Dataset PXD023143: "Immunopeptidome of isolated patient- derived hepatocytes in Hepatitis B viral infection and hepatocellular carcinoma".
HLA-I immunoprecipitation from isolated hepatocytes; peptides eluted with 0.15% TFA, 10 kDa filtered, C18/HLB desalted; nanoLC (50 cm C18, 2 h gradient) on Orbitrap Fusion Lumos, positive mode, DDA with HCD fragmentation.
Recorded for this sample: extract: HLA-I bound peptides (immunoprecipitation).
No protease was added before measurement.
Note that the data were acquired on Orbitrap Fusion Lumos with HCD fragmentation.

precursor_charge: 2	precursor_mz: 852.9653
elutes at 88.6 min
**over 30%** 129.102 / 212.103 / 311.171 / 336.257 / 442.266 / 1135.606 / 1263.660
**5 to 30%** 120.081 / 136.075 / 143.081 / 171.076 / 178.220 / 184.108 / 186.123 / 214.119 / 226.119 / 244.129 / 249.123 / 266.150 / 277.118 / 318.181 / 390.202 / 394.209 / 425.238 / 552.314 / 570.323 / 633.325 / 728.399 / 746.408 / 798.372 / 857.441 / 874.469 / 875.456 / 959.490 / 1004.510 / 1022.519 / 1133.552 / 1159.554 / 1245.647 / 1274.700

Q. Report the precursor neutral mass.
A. 1703.916 Da. Working: subtract the proton mass 1.00728 from the m/z, then multiply by 2.

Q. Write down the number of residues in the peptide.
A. 14 amino acid residues.

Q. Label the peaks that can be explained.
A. y4 at 442.27; y5 +Q at 570.32; b2 +EF at 277.12; b3 +I at 390.20; b5 +DK at 633.33; b6 +L at 746.41; b7 +E at 875.46; b8 +F at 1022.52; b9 +I at 1135.61; b10 +Q at 1263.66; y4-NH3 at 425.24; b6-H2O at 728.40; b7-H2O at 857.44; b8-H2O at 1004.51; b10-H2O at 1245.65; a2 at 249.12; int(PN-CO) at 184.11; int(NV-CO) at 186.12; int(PN) at 212.10; int(NV) at 214.12; int(QP) at 226.12; int(DK) at 244.13; int(PNV) at 311.17; immonium F at 120.08

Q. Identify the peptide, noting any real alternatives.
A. EFIDKLEFIQPNVI
Match confidence: firm

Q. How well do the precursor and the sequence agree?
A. Since the calculated m/z is 852.9640, the error works out to +1.5 ppm.

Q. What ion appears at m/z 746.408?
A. The identity of the m/z 746.408 peak is b6: the first 6 residues (EFIDKL), charge 1+.

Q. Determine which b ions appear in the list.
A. b2, b3, b5, b6, b7, b8, b9 and b10.

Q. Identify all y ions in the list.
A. y4 and y5.